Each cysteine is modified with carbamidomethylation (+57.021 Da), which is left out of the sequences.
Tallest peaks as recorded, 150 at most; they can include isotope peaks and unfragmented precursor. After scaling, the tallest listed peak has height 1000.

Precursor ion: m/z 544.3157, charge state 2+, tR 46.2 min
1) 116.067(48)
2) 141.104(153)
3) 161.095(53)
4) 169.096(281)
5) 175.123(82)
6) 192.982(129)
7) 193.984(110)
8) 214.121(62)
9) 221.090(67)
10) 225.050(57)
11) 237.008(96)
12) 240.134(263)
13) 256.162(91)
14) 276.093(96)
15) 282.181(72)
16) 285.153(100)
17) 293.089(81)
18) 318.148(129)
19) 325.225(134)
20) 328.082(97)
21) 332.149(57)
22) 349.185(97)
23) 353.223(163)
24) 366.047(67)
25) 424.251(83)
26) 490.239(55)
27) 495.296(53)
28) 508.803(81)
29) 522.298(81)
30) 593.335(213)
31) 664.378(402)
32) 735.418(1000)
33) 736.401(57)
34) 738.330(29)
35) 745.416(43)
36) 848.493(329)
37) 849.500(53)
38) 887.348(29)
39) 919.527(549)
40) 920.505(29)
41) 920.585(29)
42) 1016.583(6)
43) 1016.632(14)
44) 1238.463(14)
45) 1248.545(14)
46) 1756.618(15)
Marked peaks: y7 = 735.418, y9 = 919.527, y6 = 664.378, y8 = 848.493, b2 = 169.096, b3 = 240.134, y5 = 593.335, b4 = 353.223, a2 = 141.104, a4 = 325.225, int AAAA = 285.153, int AIA = 256.162, b5 = 424.251, y10^2 = 508.803, y4 = 522.298, int PAI = 282.181, b6 = 495.296, y8 isotope = 849.500, y10 = 1016.583
Call: APAIAAAAYLR
Estimated probability: 99%
Molecular formula: C50H82N14O13
Calculated monoisotopic mass: 1086.6186 Da
Backbone bonds with an ion: 7 of 10
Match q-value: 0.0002
Precursor neutral mass: 1086.617 Da
Stretches of unproven order: A8-R11

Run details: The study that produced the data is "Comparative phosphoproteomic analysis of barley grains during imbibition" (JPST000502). Sample details: organism: Hordeum vulgare; strain: Golden Promise; material: embryo; extract: phosphopeptide enrichment (HAMMOC, titania). The sample was digested using trypsin. The data come from TripleTOF 5600.